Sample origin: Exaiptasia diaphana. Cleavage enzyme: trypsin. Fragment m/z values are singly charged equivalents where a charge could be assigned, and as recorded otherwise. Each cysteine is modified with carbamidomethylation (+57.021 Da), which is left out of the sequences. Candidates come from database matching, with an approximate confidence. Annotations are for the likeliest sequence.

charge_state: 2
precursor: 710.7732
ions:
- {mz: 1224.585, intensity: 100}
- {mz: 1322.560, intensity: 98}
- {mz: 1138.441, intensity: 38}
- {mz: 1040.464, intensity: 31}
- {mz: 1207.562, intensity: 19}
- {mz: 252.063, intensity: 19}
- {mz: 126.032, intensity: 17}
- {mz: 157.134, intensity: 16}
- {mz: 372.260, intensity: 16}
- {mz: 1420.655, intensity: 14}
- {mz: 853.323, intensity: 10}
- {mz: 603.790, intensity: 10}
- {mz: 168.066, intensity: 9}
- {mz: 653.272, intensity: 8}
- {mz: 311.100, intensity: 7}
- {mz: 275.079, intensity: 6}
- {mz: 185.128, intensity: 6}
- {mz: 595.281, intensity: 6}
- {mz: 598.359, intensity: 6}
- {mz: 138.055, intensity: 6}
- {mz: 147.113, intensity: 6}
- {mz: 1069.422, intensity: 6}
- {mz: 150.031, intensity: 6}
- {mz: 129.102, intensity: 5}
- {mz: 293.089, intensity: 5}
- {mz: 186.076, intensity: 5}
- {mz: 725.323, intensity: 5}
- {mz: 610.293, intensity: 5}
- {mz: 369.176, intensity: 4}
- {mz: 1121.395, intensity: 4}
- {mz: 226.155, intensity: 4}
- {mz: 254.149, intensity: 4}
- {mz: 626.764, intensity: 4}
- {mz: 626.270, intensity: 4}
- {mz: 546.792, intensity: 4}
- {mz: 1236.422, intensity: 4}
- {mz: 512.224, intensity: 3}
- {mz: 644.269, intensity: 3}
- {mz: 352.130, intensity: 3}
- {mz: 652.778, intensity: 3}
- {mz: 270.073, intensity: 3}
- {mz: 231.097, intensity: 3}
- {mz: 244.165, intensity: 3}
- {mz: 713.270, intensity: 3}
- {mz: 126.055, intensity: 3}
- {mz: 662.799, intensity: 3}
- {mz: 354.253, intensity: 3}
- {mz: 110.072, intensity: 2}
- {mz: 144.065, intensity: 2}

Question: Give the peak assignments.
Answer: 147.113: y1 +K, 372.260: y3 +PK, 610.293: y5 +GT(+79.97), 725.323: y6 +D, 1069.422: y9 +DND, 1236.422: y10 +S(+79.97), 185.128: b2 +AL, 352.130: b3 +S(+79.97), 129.102: y1-H2O, 1138.441: y10-H3PO4, 626.270: y11-H3PO4++, 254.149: b3-H3PO4, 369.176: b4-H3PO4, 713.270: b7-H3PO4, 157.134: a2

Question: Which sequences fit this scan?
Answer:
1) ALS(+79.97)DNDDGT(+79.97)PKK | confident

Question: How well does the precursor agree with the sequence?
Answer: Expected m/z 710.7733; deviation -0.1 ppm.